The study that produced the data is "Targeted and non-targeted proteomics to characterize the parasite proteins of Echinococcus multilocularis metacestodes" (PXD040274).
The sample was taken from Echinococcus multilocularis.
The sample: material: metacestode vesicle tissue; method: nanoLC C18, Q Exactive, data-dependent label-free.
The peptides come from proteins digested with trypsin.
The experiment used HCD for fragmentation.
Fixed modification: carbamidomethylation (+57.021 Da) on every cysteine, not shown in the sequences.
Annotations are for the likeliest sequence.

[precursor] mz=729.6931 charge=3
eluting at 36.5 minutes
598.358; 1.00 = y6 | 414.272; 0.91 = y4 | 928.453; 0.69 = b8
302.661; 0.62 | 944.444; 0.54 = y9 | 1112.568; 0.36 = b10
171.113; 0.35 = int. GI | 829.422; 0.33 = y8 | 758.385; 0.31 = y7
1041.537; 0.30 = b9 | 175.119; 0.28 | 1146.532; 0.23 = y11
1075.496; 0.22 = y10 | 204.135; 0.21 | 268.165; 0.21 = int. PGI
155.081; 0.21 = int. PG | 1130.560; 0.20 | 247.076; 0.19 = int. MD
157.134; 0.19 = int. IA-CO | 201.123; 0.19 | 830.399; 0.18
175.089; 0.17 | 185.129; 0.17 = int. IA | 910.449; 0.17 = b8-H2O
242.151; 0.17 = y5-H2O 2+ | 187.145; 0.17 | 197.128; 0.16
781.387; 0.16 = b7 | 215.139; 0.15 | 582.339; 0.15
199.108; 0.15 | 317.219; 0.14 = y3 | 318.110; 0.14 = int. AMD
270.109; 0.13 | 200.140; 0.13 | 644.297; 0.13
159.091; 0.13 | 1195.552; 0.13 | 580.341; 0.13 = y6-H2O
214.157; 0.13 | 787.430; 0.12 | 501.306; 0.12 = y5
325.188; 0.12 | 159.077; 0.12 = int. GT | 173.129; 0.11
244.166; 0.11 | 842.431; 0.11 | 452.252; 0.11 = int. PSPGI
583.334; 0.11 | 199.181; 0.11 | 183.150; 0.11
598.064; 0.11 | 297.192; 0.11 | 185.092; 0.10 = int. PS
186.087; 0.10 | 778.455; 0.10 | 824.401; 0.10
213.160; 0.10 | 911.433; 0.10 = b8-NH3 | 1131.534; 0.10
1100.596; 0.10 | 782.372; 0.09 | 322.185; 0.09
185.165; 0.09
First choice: KPFGTYSFIAMDACPSPGIK, probability 0.99
Modified residues: only the fixed ones; Elemental formula: C100H151N23O28S2; Theoretical neutral mass: 2186.0540 Da; Precursor mass error: +1.6 ppm; Backbone bonds with an ion: 11 of 19; From protein: Transmembrane protein 62 (EmuJ_000742000, A0A068YC35); Protein positions: 180-199; Organism: Echinococcus multilocularis; Observed mass: 2186.057 Da; Stretches of unproven order: K1-S7, G18-K20